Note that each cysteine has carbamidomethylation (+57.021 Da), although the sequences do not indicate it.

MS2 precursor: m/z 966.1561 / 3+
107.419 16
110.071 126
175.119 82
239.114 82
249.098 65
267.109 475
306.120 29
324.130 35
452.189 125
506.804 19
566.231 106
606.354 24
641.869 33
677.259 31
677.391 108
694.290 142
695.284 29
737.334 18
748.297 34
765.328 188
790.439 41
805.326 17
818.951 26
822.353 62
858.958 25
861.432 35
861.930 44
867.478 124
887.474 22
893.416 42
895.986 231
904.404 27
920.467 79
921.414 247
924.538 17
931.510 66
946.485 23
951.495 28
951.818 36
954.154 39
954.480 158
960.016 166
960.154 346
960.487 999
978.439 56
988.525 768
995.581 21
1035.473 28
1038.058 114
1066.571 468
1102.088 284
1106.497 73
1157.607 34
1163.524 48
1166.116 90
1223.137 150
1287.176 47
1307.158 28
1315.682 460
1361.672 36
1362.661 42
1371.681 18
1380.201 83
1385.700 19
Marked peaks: 175.119 y(1) +R, 506.804 y(9)^2, 606.354 y(11)^2 +AQ, 641.869 y(12)^2 +A, 677.391 y(13)^2 +A, 790.439 y(15)^2 +PE, 818.951 y(16)^2 +G, 867.478 y(17)^2 +P, 895.986 y(18)^2 +G, 931.510 y(19)^2 +A, 960.016 y(20)^2 +G, 988.525 y(21)^2 +G, 1038.058 y(22)^2 +V, 1066.571 y(23)^2 +G, 1102.088 y(24)^2 +A, 1166.116 y(25)^2 +Q, 1223.137 y(26)^2 +N, 1287.176 y(27)^2 +Q, 1315.682 y(28)^2 +G, 1380.201 y(29)^2 +E, 920.467 y(29)^3, 267.109 b(2) +HE, 324.130 b(3) +G, 452.189 b(4) +Q, 566.231 b(5) +N, 694.290 b(6) +Q, 765.328 b(7) +A, 822.353 b(8) +G, 921.414 b(9) +V, 978.439 b(10) +G, 1106.497 b(12) +GA, 1163.524 b(13) +G, 1361.672 b(29)^2, 924.538 y(8)-NH3, 995.581 y(9)-NH3, 858.958 y(17)-NH3^2, 887.474 y(18)-NH3^2, 951.495 y(20)-NH3^2, 1157.607 y(25)-NH3^2, 1307.158 y(28)-NH3^2, 1371.681 y(29)-NH3^2, 249.098 b(2)-H2O, 306.120 b(3)-H2O, 677.259 b(6)-NH3, 748.297 b(7)-NH3, 805.326 b(8)-NH3, 239.114 a(2), 737.334 a(7), 960.154 precursor-H2O^3, 960.487 precursor-NH3^3, 110.071 immonium H
Proposed peptide: HEGQNQAGVGGAGPGPEAAAQAAQRIQVAR
Probability: 0.99
Not ruled out: none close
Modifications: none; Chemical formula: C119H194N44O41; Precursor mass error: +0.6 ppm; Explained intensity: 93%; Cleavages seen: 20 of 29

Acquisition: Sample details: run type: standard. Method used for fragmentation: HCD. Sample: chemically synthesised peptides.